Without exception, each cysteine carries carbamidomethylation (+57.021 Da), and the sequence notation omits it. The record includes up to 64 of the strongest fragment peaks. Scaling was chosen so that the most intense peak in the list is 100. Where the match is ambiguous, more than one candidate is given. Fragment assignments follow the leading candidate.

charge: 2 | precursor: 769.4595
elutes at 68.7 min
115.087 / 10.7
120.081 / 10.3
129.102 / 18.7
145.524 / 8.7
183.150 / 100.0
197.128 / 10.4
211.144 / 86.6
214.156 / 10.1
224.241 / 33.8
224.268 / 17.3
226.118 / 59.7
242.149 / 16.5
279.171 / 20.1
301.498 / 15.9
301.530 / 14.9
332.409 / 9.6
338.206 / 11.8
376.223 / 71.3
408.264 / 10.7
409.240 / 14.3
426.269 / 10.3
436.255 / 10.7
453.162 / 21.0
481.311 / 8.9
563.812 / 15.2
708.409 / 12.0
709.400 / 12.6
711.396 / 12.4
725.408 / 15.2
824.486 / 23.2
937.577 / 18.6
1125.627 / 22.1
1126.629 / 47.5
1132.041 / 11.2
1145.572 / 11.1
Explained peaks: y2 +LF = 279.171; y3 +P = 376.223; b2 +QL = 242.149; b4 +LA = 426.269; b7 +LEG = 725.408; b8 +V = 824.486; b9 +L = 937.577; b3-NH3 = 338.206; b4-H2O = 408.264; b4-NH3 = 409.240; a2 = 214.156; LPQP internal = 436.255; imm F = 120.081
Assignment: QLLALEGVLPQPLF
Estimated confidence: 90%
Elemental formula: C74H120N16O19; Cleavages seen: 7 of 13; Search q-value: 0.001; Order taken from the database: Q1-L2, L3-A4, L5-G7, P10-Q11, L13-F14

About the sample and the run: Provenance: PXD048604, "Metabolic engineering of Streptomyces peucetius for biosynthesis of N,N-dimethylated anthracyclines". This one is from Streptomyces peucetius subsp. caesius. Proteolysis: trypsin. Which instrument and fragmentation? Q Exactive HF and HCD.